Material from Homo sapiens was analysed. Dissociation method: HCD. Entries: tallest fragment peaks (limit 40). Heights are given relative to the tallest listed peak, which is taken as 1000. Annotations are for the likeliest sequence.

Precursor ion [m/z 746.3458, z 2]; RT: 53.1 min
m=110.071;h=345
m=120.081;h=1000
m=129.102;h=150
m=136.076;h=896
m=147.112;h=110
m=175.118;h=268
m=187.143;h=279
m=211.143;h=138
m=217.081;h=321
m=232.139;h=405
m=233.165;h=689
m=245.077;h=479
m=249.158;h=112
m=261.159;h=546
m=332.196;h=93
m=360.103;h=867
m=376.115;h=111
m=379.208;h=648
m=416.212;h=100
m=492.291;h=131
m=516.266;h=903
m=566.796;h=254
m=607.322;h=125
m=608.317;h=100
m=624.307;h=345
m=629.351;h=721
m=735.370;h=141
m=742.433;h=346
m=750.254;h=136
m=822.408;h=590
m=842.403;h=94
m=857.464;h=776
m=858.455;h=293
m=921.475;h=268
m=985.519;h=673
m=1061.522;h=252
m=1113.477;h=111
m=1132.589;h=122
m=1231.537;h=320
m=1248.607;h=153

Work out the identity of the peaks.
175.118 is y(1) +R; 232.139 is y(2) +G; 379.208 is y(3) +F; 516.266 is y(4) +H; 629.351 is y(5) +L; 742.433 is y(6) +L; 857.464 is y(7) +D; 985.519 is y(8) +Q; 1132.589 is y(9) +F; 566.796 is y(9)++; 624.307 is y(10)++ +D; 245.077 is b(2) +DE; 360.103 is b(3) +D; 750.254 is b(6) +FQD; 1113.477 is b(9) +LLH; 217.081 is a(2); 110.071 is imm(H); 120.081 is imm(F)

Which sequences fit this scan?
DEDFQDLLHFGR
Assignment confidence: high
Alternatives: n/a

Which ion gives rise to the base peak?
m/z 120.081 is assigned as imm(F), that is, the immonium ion of phenylalanine.

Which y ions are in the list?
y1, y2, y3, y4, y5, y6, y7, y8, y9 and y10.